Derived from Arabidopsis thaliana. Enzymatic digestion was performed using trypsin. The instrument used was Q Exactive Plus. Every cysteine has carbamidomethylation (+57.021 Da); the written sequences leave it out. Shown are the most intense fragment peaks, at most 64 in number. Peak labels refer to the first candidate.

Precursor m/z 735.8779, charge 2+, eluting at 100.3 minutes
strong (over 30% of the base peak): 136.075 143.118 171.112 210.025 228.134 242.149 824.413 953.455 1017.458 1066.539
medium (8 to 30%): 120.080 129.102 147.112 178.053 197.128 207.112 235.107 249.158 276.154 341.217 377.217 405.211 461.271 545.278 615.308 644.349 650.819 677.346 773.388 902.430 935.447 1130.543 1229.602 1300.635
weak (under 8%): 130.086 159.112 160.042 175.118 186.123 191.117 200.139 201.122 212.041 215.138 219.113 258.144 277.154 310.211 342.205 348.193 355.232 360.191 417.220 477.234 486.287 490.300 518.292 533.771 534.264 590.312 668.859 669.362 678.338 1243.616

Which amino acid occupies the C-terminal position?
K, lysine.

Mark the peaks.
147.112 = y1, 276.154 = y2, 461.271 = y4, 590.312 = y5, 677.346 = y6, 824.413 = y7, 953.455 = y8, 477.234 = y8^2, 1066.539 = y9, 533.771 = y9^2, 1229.602 = y10, 615.308 = y10^2, 1300.635 = y11, 650.819 = y11^2, 171.112 = b2, 242.149 = b3, 405.211 = b4, 518.292 = b5, 129.102 = y1-H2O, 130.086 = y1-NH3, 258.144 = y2-H2O, 935.447 = y8-H2O, 143.118 = a2, 377.217 = a4, 490.300 = a5, 186.123 = internal GK, 207.112 = internal AY-CO, 235.107 = internal AY, 249.158 = internal YL-CO, 277.154 = internal YL, 348.193 = internal IAY, 120.080 = F immonium, 136.075 = Y immonium

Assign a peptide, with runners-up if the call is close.
GIAYLEFSEGKEK
Posterior probability: 0.99

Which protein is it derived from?
Nucleolin 1 (NUCL1, Q9FVQ1), residues 447 to 459 (shared; other genes: 3).

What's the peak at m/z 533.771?
The peak at m/z 533.771 is assigned to y9^2, which represents the last 9 residues (LEFSEGKEK), charge 2+.